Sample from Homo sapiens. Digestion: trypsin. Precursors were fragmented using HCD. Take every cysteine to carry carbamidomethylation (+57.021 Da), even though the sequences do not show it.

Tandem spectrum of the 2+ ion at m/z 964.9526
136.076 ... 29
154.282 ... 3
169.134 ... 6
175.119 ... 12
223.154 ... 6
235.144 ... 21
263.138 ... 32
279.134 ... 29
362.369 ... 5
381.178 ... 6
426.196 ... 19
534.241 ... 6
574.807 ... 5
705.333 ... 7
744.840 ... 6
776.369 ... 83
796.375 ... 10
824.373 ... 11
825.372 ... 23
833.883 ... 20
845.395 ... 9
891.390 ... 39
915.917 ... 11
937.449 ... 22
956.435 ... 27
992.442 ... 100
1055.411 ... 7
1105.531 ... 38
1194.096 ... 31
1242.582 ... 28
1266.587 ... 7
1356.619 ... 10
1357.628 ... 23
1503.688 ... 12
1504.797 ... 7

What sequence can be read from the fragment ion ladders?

With a charge of 2+, the precursor at m/z 964.9526 amounts to 1927.891 Da as a neutral molecule.

y ions in order from the C-terminus, measured from water plus a proton (19.018):
y1 175.119: +156.101 = R
y 705.333: +530.214 = an open gap
y 776.369: +71.036 = A
y 891.390: +115.021 = perhaps D
y 992.442: +101.052 = T
y 1105.531: +113.089 = L/I
y 1242.582: +137.051 = H
y 1356.619: +114.037 = N
y 1503.688: +147.069 = F
Intact peptide (MH+) less the final y ion: 425.21 = an open gap

Series: b; read from: N-terminus; start: a proton (1.007):
b2 263.138: +262.131 = a gap (could be V + Y, in either order)
b3 426.196: +163.058 = Y
b 824.373: +398.177 = an open gap
b 937.449: +113.076 = L/I

Partial sequence: {262.131}YFNHLT{115.021}A{530.214}R. L is written for L/I.

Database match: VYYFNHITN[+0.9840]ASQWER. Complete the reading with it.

262.131: VY, 262.132 by calculation
115.021: N[+0.9840], 115.027 by calculation
530.214: SQWE, 530.213 by calculation
Its calculated mass is 1927.885 Da, and the precursor gives 1927.891.

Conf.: confident
Annotation:
175.119 → y(1)
705.333 → y(5)
776.369 → y(6)
891.390 → y(7)
992.442 → y(8)
1105.531 → y(9)
1242.582 → y(10)
1356.619 → y(11)
1503.688 → y(12)
833.883 → y(13)^2
263.138 → b(2)
426.196 → b(3)
824.373 → b(6)
937.449 → b(7)
825.372 → y(13)-NH3^2
235.144 → a(2)
796.375 → a(6)
956.435 → precursor-NH3^2
136.076 → imm Y